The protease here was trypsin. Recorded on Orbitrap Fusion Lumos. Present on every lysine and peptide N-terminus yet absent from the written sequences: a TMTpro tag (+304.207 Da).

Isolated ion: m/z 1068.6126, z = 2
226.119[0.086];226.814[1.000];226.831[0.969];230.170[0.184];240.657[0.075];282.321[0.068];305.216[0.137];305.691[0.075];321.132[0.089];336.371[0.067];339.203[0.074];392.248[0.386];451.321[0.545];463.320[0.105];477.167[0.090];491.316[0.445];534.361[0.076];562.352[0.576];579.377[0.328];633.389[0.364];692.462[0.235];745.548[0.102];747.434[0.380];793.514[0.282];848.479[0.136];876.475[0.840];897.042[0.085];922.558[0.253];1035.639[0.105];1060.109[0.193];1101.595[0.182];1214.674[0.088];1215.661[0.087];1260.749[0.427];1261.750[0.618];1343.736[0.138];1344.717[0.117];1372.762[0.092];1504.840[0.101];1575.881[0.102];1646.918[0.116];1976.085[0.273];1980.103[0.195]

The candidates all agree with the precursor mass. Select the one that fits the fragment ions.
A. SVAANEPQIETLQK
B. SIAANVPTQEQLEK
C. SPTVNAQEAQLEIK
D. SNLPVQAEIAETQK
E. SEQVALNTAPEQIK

A. Matched b and y ions per candidate: 15 for A, 2 for B, 2 for C, 3 for D and 3 for E.

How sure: confident, 99%
What each peak is: int(PQ) 226.119, intact tag 305.216, int(PQI) 339.203, b1 392.248, y1 451.321, a2 463.320, b2 491.316, a3 534.361, b3 562.352, y2 579.377, b4 633.389, y3 692.462, b5 747.434, y4 793.514, a6 848.479, b6 876.475, y5 922.558, y6 1035.639, precursor-NH3++ 1060.109, b8 1101.595, b9 1214.674, y8 1260.749, y8 M+1 1261.750, y9-NH3 1372.762